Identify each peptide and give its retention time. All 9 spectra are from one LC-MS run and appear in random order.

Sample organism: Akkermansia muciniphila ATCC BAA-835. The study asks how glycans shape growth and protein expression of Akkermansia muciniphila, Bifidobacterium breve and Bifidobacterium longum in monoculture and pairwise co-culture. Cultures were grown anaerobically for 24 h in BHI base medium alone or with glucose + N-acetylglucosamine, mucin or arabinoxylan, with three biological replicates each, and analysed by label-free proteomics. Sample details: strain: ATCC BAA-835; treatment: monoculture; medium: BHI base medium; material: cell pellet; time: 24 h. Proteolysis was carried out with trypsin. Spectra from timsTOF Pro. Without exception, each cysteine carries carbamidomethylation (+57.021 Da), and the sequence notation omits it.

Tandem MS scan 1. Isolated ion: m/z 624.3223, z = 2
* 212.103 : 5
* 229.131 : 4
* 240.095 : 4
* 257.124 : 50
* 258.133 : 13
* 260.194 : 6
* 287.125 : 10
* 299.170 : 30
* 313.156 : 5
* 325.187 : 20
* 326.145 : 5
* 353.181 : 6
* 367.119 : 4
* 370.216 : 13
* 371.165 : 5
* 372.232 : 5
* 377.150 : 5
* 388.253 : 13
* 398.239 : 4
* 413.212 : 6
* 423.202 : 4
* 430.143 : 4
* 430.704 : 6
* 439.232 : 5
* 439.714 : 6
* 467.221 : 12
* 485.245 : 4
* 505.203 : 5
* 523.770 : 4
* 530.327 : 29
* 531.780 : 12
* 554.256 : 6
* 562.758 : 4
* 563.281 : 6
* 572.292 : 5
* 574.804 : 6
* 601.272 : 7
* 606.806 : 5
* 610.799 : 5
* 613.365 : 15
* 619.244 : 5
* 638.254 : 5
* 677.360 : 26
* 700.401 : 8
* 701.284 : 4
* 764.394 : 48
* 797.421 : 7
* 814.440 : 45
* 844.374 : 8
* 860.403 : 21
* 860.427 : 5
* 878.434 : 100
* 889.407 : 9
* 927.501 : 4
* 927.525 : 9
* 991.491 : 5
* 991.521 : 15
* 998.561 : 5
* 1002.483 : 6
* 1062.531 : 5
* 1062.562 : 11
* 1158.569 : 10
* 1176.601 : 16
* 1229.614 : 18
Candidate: ANALNSM(+15.99)AAQIK (99%)
Interpreted peaks:
y8: 878.434
b3: 257.124
y7: 764.394
y8-CH4SO: 814.440
int NAL: 299.170
y5: 530.327
y6: 677.360
b9: 860.403
y11: 1176.601
y9: 991.521
y6-CH4SO: 613.365
y3: 388.253
b5-NH3: 467.221
y10 2+: 531.780
y10: 1062.562
y9-CH4SO: 927.525
y7-CH4SO: 700.401
b4-NH3: 353.181
b6-NH3: 554.256
y2: 260.194
int NALN: 413.212
int SM(+15.99)AA: 377.150
y10-CH4SO: 998.561
y8-H2O: 860.427
b3-NH3: 240.095
a3: 229.131
b7-NH3: 701.284
Eluted at 10.7 min

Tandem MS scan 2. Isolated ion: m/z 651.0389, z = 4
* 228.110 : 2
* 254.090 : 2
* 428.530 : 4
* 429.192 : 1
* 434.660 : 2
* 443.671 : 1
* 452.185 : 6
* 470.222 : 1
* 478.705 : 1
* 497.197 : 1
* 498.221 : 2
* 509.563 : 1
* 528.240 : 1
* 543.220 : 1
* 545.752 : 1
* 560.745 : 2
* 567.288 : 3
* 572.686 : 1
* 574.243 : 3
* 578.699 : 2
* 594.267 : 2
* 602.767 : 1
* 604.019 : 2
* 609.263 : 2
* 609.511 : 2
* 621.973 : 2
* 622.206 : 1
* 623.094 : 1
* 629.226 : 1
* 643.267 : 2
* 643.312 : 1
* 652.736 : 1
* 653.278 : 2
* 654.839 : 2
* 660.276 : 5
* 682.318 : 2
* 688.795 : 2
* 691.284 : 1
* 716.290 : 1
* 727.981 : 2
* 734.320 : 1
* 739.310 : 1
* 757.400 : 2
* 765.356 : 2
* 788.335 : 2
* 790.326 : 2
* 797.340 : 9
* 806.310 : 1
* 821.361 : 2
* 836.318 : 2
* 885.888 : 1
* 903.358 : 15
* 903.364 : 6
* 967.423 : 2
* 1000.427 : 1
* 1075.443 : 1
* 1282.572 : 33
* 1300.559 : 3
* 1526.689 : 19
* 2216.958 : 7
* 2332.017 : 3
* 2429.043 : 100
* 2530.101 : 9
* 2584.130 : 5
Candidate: ATPDFHYQDPFPMEKDDTQYR (99%)
Interpreted peaks:
y19: 2429.043
y10: 1282.572
y12: 1526.689
y20: 2530.101
y6: 797.340
y17: 2216.958
b11 2+: 660.276
y18: 2332.017
y4: 567.288
y13 2+: 821.361
int PDFHYQ: 788.335
y5: 682.318
y12 3+: 509.563
b9: 1075.443
int PMEKDD: 716.290
Eluted at 16.6 min

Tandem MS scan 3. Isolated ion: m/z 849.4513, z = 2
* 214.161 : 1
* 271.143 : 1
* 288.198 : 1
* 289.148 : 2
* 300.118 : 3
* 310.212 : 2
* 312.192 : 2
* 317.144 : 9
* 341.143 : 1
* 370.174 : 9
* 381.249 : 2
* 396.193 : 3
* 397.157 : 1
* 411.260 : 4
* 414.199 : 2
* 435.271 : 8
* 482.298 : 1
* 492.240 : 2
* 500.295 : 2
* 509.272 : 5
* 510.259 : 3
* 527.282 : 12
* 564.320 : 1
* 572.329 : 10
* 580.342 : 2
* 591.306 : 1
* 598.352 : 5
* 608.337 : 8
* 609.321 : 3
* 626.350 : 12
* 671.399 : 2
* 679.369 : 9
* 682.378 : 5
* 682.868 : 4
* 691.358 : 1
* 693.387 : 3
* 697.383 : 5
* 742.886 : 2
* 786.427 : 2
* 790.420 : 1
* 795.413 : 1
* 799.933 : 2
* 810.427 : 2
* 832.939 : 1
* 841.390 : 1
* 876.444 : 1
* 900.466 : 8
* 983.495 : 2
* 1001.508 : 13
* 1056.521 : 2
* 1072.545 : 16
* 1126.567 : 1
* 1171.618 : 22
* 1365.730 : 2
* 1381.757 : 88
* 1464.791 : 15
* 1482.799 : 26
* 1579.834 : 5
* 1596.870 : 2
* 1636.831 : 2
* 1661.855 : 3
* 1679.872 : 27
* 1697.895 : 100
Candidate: TNTPIVATNDVHFLR (99%)
Interpreted peaks:
prec: 1697.895
y12: 1381.757
y13: 1482.799
y10: 1171.618
y9: 1072.545
y13-H2O: 1464.791
y8: 1001.508
b6: 626.350
b5: 527.282
y4: 572.329
b3: 317.144
b7-H2O: 679.369
b6-H2O: 608.337
y3: 435.271
y7: 900.466
a6: 598.352
y12-H2O 2+: 682.378
b5-H2O: 509.272
y14-NH3: 1579.834
b7: 697.383
int TPIV: 411.260
y12-NH3 2+: 682.868
b5-NH3: 510.259
b3-NH3: 300.118
b6-NH3: 609.321
b4-H2O: 396.193
int PIV: 310.212
int TPI: 312.192
y8-H2O: 983.495
int PIVA: 381.249
y6: 786.427
a3: 289.148
b4: 414.199
y5: 671.399
y14: 1596.870
y2: 288.198
b11: 1126.567
y14-NH3 2+: 790.420
int PIVAT: 482.298
Eluted at 17.2 min

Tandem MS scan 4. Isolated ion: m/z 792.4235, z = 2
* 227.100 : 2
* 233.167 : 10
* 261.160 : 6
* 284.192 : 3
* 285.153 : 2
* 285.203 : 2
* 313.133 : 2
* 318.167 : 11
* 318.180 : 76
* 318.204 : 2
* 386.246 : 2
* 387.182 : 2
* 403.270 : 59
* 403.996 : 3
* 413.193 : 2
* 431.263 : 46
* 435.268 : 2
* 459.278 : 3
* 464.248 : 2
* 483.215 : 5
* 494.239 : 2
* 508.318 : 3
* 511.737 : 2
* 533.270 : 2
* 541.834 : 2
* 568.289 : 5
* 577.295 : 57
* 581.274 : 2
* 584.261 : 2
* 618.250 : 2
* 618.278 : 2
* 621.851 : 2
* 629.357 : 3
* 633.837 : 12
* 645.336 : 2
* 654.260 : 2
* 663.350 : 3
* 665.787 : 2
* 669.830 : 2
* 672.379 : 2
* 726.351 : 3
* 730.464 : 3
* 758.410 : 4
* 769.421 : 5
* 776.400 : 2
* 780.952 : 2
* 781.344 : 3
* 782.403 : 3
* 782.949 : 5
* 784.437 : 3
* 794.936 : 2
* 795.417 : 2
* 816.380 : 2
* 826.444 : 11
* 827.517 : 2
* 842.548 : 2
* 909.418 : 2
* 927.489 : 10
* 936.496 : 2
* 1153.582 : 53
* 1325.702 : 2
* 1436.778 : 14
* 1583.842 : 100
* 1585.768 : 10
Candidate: FLGLPETGGGFYVVK (99%)
Interpreted peaks:
prec: 1583.842
b3: 318.180
a4: 403.270
y11 2+: 577.295
y11: 1153.582
b4: 431.263
y14: 1436.778
y12 2+: 633.837
y8: 826.444
y9: 927.489
a2: 233.167
b2: 261.160
y7: 769.421
y11-H2O 2+: 568.289
b7: 758.410
int PE: 227.100
y9 2+: 464.248
Eluted at 23.4 min

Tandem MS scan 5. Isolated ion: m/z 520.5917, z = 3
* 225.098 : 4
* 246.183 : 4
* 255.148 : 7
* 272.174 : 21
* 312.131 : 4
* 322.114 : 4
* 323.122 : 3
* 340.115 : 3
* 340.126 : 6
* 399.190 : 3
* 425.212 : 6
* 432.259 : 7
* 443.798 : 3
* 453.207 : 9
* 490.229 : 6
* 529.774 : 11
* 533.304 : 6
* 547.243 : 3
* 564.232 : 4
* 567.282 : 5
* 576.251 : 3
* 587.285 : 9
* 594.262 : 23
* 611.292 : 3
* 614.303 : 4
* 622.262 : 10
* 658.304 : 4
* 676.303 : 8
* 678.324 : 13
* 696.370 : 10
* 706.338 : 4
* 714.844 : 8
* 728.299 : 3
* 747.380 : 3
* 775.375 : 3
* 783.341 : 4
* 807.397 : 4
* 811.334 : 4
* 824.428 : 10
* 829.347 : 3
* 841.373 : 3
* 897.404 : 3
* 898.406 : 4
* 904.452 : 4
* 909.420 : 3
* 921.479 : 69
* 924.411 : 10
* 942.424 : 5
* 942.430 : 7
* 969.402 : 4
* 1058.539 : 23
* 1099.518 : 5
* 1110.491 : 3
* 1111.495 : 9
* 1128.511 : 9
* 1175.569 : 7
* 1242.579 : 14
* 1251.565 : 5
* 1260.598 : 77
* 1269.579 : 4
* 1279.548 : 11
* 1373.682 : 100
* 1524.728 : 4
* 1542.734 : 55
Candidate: WLSDHPQYTWVK (99%)
Interpreted peaks:
y11: 1373.682
y10: 1260.598
y7: 921.479
y8: 1058.539
a2: 272.174
y10-H2O: 1242.579
y8 2+: 529.774
y6: 824.428
y5: 696.370
y9 2+: 587.285
b9: 1128.511
int LSDH: 453.207
int PQYTW: 676.303
y3: 432.259
int SDH: 340.126
y4: 533.304
int PQYT: 490.229
y6-NH3: 807.397
int SDH-H2O: 322.114
y7-NH3: 904.452
y2: 246.183
b9-H2O: 1110.491
int PQYTWV: 775.375
Eluted at 16.5 min

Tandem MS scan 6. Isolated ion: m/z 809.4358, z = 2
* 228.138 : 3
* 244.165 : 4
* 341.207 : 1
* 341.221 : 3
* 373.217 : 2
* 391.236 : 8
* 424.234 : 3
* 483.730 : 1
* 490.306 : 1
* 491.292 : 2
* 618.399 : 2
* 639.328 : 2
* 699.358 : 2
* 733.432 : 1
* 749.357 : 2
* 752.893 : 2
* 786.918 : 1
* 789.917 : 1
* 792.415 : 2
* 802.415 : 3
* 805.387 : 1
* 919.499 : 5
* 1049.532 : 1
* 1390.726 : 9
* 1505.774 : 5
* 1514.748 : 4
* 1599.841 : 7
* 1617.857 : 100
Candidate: LNLTQEWDKVFPK (99%)
Interpreted peaks:
prec: 1617.857
y11: 1390.726
y3: 391.236
y7: 919.499
y2: 244.165
b3: 341.221
b2: 228.138
y12 2+: 752.893
y10 2+: 639.328
y5: 618.399
b6: 699.358
y6: 733.432
y4: 490.306
Eluted at 21.2 min

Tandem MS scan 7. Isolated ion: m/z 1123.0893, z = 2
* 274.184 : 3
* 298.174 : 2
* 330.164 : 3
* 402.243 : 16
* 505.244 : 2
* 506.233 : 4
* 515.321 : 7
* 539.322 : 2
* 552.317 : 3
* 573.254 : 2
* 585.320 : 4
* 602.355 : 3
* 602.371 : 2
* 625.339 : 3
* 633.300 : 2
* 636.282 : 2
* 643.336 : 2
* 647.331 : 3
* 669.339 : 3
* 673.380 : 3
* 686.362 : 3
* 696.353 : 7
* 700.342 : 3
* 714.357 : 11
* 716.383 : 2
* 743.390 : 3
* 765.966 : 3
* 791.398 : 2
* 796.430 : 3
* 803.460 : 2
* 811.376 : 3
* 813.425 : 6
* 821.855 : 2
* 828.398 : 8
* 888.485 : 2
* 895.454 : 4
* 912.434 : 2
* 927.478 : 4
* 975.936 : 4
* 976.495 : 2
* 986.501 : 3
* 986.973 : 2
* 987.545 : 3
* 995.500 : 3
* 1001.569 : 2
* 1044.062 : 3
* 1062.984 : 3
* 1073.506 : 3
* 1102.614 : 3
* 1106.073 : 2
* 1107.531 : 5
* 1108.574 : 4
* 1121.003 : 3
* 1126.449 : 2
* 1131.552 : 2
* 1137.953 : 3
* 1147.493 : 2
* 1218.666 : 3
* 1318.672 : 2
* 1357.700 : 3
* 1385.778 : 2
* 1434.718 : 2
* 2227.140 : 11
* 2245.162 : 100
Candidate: LAASLEEVNTDTLSQASLVQR (99%)
Interpreted peaks:
prec: 2245.162
y3: 402.243
b7: 714.357
y4: 515.321
b7-H2O: 696.353
b8: 813.425
b6: 585.320
b9: 927.478
y16 2+: 895.454
y10: 1102.614
y18-H2O 2+: 986.501
y18 2+: 995.500
y5: 602.355
b13: 1357.700
int SLE: 330.164
y18-NH3 2+: 986.973
y8: 888.485
y12: 1318.672
y9: 1001.569
Eluted at 19.1 min

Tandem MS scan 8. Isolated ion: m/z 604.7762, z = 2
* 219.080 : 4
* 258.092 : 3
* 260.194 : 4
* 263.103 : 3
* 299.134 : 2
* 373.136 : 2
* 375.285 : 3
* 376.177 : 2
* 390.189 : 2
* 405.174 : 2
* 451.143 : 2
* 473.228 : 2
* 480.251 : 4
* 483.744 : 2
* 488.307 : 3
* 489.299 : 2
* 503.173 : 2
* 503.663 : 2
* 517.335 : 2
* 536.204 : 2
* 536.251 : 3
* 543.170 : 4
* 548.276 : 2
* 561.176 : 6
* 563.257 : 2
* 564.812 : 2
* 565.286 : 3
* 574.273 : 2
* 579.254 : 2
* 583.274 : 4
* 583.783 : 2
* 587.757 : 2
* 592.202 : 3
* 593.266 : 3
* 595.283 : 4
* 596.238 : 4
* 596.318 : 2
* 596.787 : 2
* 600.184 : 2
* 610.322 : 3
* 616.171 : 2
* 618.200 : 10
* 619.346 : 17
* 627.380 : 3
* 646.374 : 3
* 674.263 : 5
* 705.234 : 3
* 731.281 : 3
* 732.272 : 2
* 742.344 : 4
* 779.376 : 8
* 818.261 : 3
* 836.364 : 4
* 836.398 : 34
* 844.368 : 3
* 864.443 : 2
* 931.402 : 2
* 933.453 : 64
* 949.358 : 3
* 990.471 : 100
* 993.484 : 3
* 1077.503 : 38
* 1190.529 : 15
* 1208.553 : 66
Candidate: MSGPGCMDILK (99%)
Interpreted peaks:
y9: 990.471
y8: 933.453
y10: 1077.503
y7: 836.398
y5: 619.346
y6: 779.376
int PGCMD: 561.176
int PGCMDI: 674.263
y2: 260.194
b2: 219.080
b9: 949.358
y4: 488.307
b3-H2O: 258.092
b8-H2O: 818.261
y6 2+: 390.189
int SGPG: 299.134
Eluted at 16.9 min

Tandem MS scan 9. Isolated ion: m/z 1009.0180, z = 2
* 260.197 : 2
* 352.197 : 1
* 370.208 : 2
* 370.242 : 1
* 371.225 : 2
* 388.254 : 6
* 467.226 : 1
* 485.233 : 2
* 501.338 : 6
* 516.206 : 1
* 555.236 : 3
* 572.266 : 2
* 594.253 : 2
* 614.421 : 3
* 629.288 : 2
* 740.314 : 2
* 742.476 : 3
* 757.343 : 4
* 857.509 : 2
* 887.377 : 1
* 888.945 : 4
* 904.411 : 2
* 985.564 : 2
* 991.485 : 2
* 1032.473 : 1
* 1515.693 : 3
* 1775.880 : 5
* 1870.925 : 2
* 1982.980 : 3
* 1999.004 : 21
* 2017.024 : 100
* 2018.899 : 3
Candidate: QIQDSGQFQQDQIIQLK (99%)
Interpreted peaks:
prec: 2017.024
y4: 501.338
y3: 388.254
y15: 1775.880
b7: 757.343
y6: 742.476
y5: 614.421
b5-NH3: 555.236
b16: 1870.925
b3: 370.208
y7: 857.509
b5: 572.266
b7-NH3: 740.314
y8: 985.564
b4: 485.233
b8: 904.411
y3-NH3: 371.225
y2: 260.197
b6: 629.288
b3-H2O: 352.197
b9: 1032.473
y3-H2O: 370.242
b8-NH3: 887.377
b4-H2O: 467.226
Eluted at 17.6 min